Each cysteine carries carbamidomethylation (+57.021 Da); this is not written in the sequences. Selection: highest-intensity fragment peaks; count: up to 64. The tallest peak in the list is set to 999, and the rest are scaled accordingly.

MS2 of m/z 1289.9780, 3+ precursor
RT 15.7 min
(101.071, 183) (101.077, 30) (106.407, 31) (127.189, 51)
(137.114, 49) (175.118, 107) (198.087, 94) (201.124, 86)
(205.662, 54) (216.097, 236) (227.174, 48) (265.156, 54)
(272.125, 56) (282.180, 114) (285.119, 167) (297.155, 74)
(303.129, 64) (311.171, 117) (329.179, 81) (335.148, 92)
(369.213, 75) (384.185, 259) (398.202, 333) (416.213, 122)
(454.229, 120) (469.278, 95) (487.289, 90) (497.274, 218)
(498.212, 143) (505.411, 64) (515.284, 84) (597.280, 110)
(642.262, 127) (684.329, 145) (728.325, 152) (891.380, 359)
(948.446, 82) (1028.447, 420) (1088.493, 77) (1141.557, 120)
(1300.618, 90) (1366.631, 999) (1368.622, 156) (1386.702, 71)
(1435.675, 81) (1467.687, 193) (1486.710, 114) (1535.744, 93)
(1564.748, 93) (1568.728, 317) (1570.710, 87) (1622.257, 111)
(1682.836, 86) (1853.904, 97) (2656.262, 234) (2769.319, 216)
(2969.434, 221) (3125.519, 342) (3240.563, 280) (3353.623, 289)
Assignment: LSQSVIDGVTVLGGQFHDYGLLTTPQLHYMVYCR
Confidence: firm
Lower-ranked matches: nothing close
Elemental formula: C174H267N45O51S2; Monoisotopic mass: 3866.9124 Da; Mass error: -0.1 ppm; Share of listed intensity explained: 72%; Backbone bonds with an ion: 20 of 33; Observed mass: 3866.912 Da; Residues the ladder does not order: L1-S2, G8-V9, T10-V11, G13-D18, Y19-L22, P25-L27
Peak assignments: Q immonium = 101.071, y1+ = 175.118, SQ-H2O internal = 198.087, b2+ = 201.124, SQ internal = 216.097, LL internal = 227.174, DGV internal = 272.125, SQS-H2O internal = 285.119, SQS internal = 303.129, b3-H2O+ = 311.171, b3+ = 329.179, y2+ = 335.148, b4-H2O+ = 398.202, b4+ = 416.213, a5+ = 487.289, b5-H2O+ = 497.274, y3+ = 498.212, b5+ = 515.284, y4+ = 597.280, y5+ = 728.325, y6+ = 891.380, y7+ = 1028.447, y10+ = 1366.631, y11+ = 1467.687, y12+ = 1568.728, b18+ = 1853.904, y22+ = 2656.262, y23+ = 2769.319, y25+ = 2969.434, y27+ = 3125.519, y28+ = 3240.563, y29+ = 3353.623

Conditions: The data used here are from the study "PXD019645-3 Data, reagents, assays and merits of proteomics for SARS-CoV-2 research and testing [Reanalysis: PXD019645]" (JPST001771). Sample conditions: material: cells. Digest: trypsin. Acquisition instrument: Orbitrap Fusion Lumos.